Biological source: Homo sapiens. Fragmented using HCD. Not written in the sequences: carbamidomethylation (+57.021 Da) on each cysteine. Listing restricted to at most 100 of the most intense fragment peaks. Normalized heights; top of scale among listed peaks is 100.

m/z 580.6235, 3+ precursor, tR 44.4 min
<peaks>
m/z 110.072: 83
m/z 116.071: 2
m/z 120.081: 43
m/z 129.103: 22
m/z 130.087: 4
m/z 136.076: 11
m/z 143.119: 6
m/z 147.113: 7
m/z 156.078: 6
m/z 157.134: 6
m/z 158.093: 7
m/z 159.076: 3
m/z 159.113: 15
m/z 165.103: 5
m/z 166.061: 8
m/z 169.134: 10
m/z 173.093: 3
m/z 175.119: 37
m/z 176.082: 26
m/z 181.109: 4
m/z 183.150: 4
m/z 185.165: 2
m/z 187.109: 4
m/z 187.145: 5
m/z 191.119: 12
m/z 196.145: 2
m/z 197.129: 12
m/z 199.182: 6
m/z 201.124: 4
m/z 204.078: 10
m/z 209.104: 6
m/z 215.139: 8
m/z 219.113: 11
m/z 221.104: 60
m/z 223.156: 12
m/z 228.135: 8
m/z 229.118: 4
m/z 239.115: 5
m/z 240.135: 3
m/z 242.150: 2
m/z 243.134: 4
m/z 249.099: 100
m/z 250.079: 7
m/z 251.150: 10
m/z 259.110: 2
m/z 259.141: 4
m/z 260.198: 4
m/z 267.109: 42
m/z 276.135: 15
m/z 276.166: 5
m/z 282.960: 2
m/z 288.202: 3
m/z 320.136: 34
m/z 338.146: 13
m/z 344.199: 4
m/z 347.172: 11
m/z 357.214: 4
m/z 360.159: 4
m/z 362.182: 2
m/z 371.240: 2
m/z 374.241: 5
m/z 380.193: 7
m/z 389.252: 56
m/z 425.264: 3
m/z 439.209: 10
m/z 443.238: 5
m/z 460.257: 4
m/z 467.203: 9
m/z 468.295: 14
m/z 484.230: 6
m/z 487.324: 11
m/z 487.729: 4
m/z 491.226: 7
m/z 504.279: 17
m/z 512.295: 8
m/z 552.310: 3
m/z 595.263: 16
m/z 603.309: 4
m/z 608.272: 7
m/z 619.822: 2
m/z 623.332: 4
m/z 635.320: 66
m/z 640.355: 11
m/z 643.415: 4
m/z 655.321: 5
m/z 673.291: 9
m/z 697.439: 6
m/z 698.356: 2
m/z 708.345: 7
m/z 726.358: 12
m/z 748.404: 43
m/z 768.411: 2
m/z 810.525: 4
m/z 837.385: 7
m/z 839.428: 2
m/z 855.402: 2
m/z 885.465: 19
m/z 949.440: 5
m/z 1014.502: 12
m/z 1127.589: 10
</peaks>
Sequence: EHAFQLEHIMDLTR
Match confidence: 99%
Mods: none; Formula: C76H118N22O23S; Calculated mass: 1738.8461 Da; Precursor mass error: +1.5 ppm; Bond coverage: 11 of 13; Source protein: Cytoplasmic dynein 1 heavy chain 1 (DYNC1H1, Q14204); Species: Homo sapiens; Neutral mass: 1738.849 Da
Interpreted peaks:
110.072: imm H
120.081: imm F
158.093: y1-17
175.119: y1
181.109: int. HA-28
187.145: int. LT-28
191.119: int. AF-28
197.129: int. LT-18
201.124: int. DL-28
209.104: int. HA
215.139: int. LT
219.113: int. AF
223.156: int. HI-28
229.118: int. DL
239.115: a2
242.150: int. QL
243.134: int. LE
249.099: b2-18
251.150: int. HI
259.141: y2-17
267.109: b2
276.135: int. FQ
276.166: y2
320.136: b3-18
338.146: b3
347.172: int. AFQ
360.159: int. IMD
362.182: int. LEH-18
371.240: y3-18
380.193: int. LEH
389.252: y3
443.238: y7^2
460.257: int. AFQL
467.203: b4-18
484.230: int. HAFQ
487.729: b8-18^2
504.279: y4
595.263: b5-18
635.320: y5
708.345: b6-18
726.358: b6
748.404: y6
837.385: b7-18
855.402: b7
885.465: y7
1014.502: y8
1127.589: y9